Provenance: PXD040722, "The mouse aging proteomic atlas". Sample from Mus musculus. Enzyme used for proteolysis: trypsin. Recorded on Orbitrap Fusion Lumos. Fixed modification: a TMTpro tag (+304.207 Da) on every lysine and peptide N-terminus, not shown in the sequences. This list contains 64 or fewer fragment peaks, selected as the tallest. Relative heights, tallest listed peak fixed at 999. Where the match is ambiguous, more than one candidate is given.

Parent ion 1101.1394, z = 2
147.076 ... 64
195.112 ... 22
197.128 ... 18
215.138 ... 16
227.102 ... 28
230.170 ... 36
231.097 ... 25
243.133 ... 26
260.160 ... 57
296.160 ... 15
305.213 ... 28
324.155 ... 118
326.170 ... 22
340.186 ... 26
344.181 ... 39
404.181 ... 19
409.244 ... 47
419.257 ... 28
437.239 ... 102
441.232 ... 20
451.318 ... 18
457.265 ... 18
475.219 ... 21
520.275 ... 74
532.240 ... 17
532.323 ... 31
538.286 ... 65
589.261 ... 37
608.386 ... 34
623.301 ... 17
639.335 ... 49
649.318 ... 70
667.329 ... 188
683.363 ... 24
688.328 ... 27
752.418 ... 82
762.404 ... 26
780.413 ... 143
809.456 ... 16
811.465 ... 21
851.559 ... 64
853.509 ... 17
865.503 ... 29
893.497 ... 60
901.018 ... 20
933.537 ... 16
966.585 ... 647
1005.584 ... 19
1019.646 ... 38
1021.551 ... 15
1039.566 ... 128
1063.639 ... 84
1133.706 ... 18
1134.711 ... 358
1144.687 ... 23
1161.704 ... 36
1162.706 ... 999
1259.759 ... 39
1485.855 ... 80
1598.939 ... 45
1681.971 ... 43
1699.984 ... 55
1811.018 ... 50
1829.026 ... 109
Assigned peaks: 147.076 = y1 | 260.160 = y2 | 1039.566 = y9 | 419.257 = b1 | 851.559 = b2 | 966.585 = b3 | 1063.639 = b4 | 1162.706 = b5 | 1259.759 = b6 | 1485.855 = b8 | 1598.939 = b9 | 1699.984 = b10 | 1829.026 = b11 | 243.133 = y2-NH3 | 1021.551 = y9-H2O | 1144.687 = b5-H2O | 1681.971 = b10-H2O | 1811.018 = b11-H2O | 1134.711 = a5 | 195.112 = int(PP) | 197.128 = int(PV) | 215.138 = int(LT) | 227.102 = int(PE) | 231.097 = int(TE) | 324.155 = int(PPE) | 326.170 = int(ELT-H2O) | 340.186 = int(PEL) | 344.181 = int(ELT) | 437.239 = int(PPEL) | 441.232 = int(PELT) | 457.265 = int(LTEL) | 520.275 = int(PVPPE) | 538.286 = int(PPELT) | 667.329 = int(PPELTE) | 683.363 = int(PELTEL) | 305.213 = intact tag
Sequences that fit: {"NKDPVPPELTELLQ": "99%"}
PTMs: only the fixed ones
Formula: C87[13C]14H167N19[15N]4O30
Calculated monoisotopic mass: 2200.2600 Da
Share of listed intensity explained: 79%
Bonds covered: 12 of 13
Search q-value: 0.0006
Protein: Unconventional myosin-XIX (Myo19, Q5SV80)
Species: Mus musculus
Stretches of unproven order: P7-E8